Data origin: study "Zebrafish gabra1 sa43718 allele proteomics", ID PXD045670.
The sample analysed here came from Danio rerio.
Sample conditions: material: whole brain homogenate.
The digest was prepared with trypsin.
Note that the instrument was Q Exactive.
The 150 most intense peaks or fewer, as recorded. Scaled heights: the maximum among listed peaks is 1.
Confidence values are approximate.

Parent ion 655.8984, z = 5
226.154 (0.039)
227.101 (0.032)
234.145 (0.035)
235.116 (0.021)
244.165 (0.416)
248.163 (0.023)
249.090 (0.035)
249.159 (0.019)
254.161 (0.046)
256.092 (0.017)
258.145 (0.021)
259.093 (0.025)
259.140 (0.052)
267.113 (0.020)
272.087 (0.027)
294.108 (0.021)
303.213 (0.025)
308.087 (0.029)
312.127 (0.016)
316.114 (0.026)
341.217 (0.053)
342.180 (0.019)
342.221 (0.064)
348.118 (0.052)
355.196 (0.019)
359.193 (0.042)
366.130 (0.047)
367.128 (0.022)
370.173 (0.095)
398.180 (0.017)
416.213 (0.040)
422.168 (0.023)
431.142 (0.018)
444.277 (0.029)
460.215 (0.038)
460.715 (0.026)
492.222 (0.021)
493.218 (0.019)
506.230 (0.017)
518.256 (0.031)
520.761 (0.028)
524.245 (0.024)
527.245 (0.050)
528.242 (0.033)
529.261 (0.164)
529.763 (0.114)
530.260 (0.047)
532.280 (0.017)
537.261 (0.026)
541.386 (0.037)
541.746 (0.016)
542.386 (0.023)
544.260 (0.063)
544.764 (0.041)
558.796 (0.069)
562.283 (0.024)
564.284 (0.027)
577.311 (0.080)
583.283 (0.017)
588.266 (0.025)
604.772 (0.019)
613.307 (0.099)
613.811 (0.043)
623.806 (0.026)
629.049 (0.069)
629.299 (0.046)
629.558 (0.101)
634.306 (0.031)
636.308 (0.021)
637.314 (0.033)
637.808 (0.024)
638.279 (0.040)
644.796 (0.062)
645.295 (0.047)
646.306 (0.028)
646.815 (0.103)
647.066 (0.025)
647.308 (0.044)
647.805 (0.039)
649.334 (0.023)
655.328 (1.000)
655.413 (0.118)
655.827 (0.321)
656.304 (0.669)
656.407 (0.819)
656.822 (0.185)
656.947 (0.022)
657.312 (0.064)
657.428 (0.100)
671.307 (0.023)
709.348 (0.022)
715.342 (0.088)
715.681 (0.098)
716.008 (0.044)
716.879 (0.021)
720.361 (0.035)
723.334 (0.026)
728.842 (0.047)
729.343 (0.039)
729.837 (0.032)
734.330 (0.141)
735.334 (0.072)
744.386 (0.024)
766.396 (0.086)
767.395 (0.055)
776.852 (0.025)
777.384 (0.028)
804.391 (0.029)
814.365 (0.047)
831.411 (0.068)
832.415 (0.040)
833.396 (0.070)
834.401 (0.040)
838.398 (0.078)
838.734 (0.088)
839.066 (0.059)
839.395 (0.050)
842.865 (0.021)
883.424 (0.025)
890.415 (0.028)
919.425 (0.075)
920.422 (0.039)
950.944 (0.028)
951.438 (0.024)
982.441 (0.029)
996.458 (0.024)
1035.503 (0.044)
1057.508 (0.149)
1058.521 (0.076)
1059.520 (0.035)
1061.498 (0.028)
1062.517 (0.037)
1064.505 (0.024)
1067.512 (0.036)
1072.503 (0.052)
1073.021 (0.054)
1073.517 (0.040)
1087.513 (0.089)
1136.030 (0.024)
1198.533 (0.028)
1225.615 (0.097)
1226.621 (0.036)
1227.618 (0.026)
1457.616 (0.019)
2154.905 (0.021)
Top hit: SSDGEESAPSGQPSDKPHAADPAPESGGKEEPK [uncertain]
Interpreted peaks: 226.154 y2-H2O | 244.165 y2 | 272.087 b3-H2O | 316.114 int GEE | 355.196 y3-H2O | 370.173 int PSGQ | 416.213 y8++ | 431.142 int DGEE | 492.222 int PHAAD | 529.261 y10++ | 529.763 y10++ isotope | 530.260 y10++ 2nd isotope | 613.307 y12++ | 613.811 y12++ isotope | 715.342 y21+++ | 715.681 y21+++ isotope | 744.386 y7 | 831.411 y8 | 832.415 y8 isotope | 838.398 y25+++ | 838.734 y25+++ isotope | 839.066 y25+++ 2nd isotope | 839.395 y25+++ 3rd isotope | 1057.508 y10 | 1072.503 y21++ | 1225.615 y12 | 1226.621 y12 isotope | 1227.618 y12 2nd isotope